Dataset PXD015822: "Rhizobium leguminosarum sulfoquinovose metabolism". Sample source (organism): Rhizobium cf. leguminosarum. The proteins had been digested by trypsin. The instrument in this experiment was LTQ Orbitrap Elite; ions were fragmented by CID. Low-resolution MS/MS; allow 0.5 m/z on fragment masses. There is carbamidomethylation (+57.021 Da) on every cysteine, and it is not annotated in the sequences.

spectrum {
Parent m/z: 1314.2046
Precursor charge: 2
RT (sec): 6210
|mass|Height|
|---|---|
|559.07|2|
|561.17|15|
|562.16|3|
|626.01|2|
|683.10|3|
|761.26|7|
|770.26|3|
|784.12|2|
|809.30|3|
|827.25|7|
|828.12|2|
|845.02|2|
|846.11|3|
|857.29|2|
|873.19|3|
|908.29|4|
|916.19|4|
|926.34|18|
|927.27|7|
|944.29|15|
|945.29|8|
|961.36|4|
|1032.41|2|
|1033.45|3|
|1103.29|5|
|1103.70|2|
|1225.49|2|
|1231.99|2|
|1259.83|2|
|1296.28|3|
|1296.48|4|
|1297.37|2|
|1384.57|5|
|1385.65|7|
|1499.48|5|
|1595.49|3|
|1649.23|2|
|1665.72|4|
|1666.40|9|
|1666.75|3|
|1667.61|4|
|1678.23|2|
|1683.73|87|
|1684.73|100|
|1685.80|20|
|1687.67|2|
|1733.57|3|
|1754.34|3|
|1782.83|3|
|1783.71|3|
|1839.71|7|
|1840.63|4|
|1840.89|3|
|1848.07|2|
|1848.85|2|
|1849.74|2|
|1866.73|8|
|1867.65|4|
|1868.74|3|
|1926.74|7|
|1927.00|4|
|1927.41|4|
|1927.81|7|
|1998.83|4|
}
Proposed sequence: ETASAVAASGVPSDAPLAATVSLPLGFK
Estimated confidence: strong, 90%
Close rivals: n/a
Modifications: none
Elemental formula: C117H191N29O39
Monoisotopic mass: 2626.3854 Da
Precursor mass error: +3.5 ppm
Share of listed intensity explained: 67%
Backbone bonds with an ion: 9 of 27
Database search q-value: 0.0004
Peaks accounted for: 561.17 -> y5 | 761.26 -> y7 | 961.36 -> y9 | 1032.41 -> y10 | 1384.57 -> y14 | 1683.73 -> y17 | 1782.83 -> y18 | 1927.00 -> y20 | 559.07 -> b6 | 944.29 -> b11 | 1595.49 -> b18 | 1866.73 -> b21 | 1665.72 -> y17-H2O | 683.10 -> b8-H2O | 770.26 -> b9-H2O | 827.25 -> b10-H2O | 926.34 -> b11-H2O | 1225.49 -> b14-H2O | 916.19 -> a11 | 562.16 -> y5 M+1 | 828.12 -> b10-H2O M+1 | 945.29 -> b11 M+1 | 1684.73 -> y17 M+1 | 1783.71 -> y18 M+1 | 1867.65 -> b21 M+1